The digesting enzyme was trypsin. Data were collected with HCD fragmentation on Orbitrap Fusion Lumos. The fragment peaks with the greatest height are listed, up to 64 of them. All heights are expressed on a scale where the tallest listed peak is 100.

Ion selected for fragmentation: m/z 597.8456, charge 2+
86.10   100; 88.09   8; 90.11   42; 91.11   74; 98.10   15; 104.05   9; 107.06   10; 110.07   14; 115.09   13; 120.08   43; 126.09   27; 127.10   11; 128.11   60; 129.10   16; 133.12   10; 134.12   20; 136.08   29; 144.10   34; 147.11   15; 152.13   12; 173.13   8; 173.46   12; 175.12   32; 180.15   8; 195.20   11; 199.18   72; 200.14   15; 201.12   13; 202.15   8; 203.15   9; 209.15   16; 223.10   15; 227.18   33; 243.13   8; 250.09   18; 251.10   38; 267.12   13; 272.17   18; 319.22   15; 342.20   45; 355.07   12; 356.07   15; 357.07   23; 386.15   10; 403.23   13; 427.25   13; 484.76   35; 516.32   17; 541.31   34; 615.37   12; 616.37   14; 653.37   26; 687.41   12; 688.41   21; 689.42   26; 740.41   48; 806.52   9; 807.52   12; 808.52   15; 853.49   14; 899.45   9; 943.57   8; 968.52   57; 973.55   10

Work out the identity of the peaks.
Imm-L/I (86.10), Imm-H (110.07), y1 (175.12), a2 (199.18), b2 (227.18), b3 (342.20), y3 (403.23), y7++ (427.25), y8++ (484.76), y4 (516.32), y9++ (541.31), y5 (653.37), y6 (740.41), y7 (853.49), y8 (968.52)

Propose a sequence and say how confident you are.
ILDLSHLLDR
How sure: 99%
Runners-up: none

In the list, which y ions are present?
y1, y3, y4, y5, y6, y7, y8 and y9.